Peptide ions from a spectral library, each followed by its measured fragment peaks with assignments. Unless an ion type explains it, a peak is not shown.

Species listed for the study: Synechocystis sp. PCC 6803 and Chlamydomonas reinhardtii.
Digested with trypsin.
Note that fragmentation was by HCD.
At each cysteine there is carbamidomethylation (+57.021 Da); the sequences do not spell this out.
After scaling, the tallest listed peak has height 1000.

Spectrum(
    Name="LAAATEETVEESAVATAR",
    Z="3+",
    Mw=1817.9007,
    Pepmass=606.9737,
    peakList=[(157.1328,346,"a(2)"),(185.1283,343,"b(2)"),(256.1656,172,"b(3)"),(259.0912,189,"int EE"),(347.2043,275,"y(3)"),(418.2399,973,"y(4)"),(517.3083,1000,"y(5)"),(588.3467,411,"y(6)"),(675.3745,631,"y(7)"),(686.3337,222,"b(7)"),(769.3677,306,"b(8)-H2O"),(804.4193,592,"y(8)"),(868.4457,226,"b(9)-H2O"),(933.4620,589,"y(9)")]
)
Posterior probability: 0.99

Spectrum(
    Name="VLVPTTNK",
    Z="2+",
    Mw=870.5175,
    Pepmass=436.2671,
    peakList=[(185.1644,704,"a(2)"),(213.1595,843,"b(2)"),(261.1562,126,"y(2)"),(280.6562,131,"y(5)++"),(362.2027,163,"y(3)"),(560.3013,1000,"y(5)"),(659.3683,447,"y(6)")]
)
Posterior probability: 0.98

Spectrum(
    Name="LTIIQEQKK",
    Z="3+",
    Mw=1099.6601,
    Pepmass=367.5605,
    peakList=[(129.1020,159,"y(1)-H2O"),(130.0862,60,"y(1)-NH3"),(147.1128,75,"y(1)"),(187.1438,1000,"a(2)"),(197.1281,92,"b(2)-H2O"),(199.1804,214,"int II-CO"),(215.1388,309,"b(2)"),(227.1753,36,"int II"),(242.1495,67,"int IQ"),(258.1074,44,"int QE"),(275.2082,79,"y(2)"),(310.2112,27,"b(3)-H2O"),(321.6817,30,"y(5)-H2O++"),(322.1741,60,"y(5)-NH3++"),(330.6878,22,"y(5)++"),(371.1929,20,"int IQE"),(385.2530,21,"y(3)-H2O"),(386.1670,31,"int QEQ"),(386.2027,25,"int EQK"),(386.2379,51,"y(3)-NH3"),(387.2286,213,"y(6)++"),(403.2652,67,"y(3)"),(443.7703,125,"y(7)++"),(494.2932,64,"y(8)++"),(499.2484,32,"int IQEQ"),(514.2964,61,"y(4)-H2O"),(532.3094,147,"y(4)"),(642.3546,105,"y(5)-H2O"),(643.3401,218,"y(5)-NH3"),(660.3646,330,"y(5)"),(756.4255,55,"y(6)-NH3"),(773.4487,678,"y(6)")]
)
Posterior probability: 0.99